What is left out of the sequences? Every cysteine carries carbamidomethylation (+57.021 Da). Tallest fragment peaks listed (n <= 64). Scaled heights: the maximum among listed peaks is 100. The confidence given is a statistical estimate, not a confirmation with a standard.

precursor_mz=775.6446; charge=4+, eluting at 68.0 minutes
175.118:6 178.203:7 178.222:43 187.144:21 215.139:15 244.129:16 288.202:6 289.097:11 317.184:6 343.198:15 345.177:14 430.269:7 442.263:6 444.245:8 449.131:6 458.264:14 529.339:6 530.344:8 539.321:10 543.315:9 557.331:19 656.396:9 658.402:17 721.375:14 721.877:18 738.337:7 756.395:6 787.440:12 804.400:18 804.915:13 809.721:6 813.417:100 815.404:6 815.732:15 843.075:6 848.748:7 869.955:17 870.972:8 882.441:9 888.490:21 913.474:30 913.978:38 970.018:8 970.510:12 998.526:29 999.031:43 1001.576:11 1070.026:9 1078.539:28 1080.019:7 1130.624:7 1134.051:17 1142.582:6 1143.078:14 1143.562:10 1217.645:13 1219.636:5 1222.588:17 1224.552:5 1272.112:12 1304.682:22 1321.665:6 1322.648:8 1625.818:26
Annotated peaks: 175.12 is y1 | 187.14 is a2 | 215.14 is b2 | 244.13 is int. SGV | 288.20 is y2 | 289.10 is int. CQ | 343.20 is int. SGVV | 345.18 is int. TSGV | 430.27 is a5 | 458.26 is b5 | 529.34 is a6 | 530.34 is y3 | 539.32 is b6-H2O | 557.33 is b6 | 656.40 is b7 | 658.40 is y4 | 721.38 is y11^2 | 721.88 is y11^2 iso1 | 787.44 is y5 | 804.40 is y13-H2O^2 | 804.92 is y13-NH3^2 | 813.42 is y13^2 | 815.40 is y20^3 | 815.73 is y20^3 iso1 | 869.96 is y14^2 | 888.49 is y6 | 913.47 is y15^2 | 913.98 is y15^2 iso1 | 970.02 is y16^2 | 970.51 is y16^2 iso1 | 998.53 is y17^2 | 999.03 is y17^2 iso1 | 1001.58 is y7 | 1070.03 is y18-NH3^2 | 1078.54 is y18^2 | 1130.62 is y8 | 1134.05 is y19-NH3^2 | 1142.58 is y19^2 | 1143.08 is y19^2 iso1 | 1217.65 is y9 | 1222.59 is y20^2 | 1272.11 is y21^2 | 1304.68 is y10 | 1321.67 is y22^2 | 1625.82 is y13
Peptide matches:
1. ITSGVVVCQCGLSIPSHSSELTEQK[GG]LR | firm, 99%
Modifications: a diglycine remnant of ubiquitin on K25
Calculated monoisotopic mass: 3098.5489 Da
Error: +0.1 ppm
Explained intensity: 82%
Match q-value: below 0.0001
Source protein: RPA-interacting protein (RPAIN, Q86UA6)
Location: 147-173
Protein's organism: Homo sapiens
Measured neutral mass: 3098.549 Da

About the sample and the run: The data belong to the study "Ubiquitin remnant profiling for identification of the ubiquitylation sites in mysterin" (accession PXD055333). Source species: Homo sapiens. Sample details: strain: HEK293T; material: cells; genotype: mysterin RZ finger mutant (H4509A) overexpression; extract: K-ε-GG ubiquitin remnant peptide enrichment. Enzyme: trypsin. These are HCD spectra acquired on Orbitrap Fusion Lumos.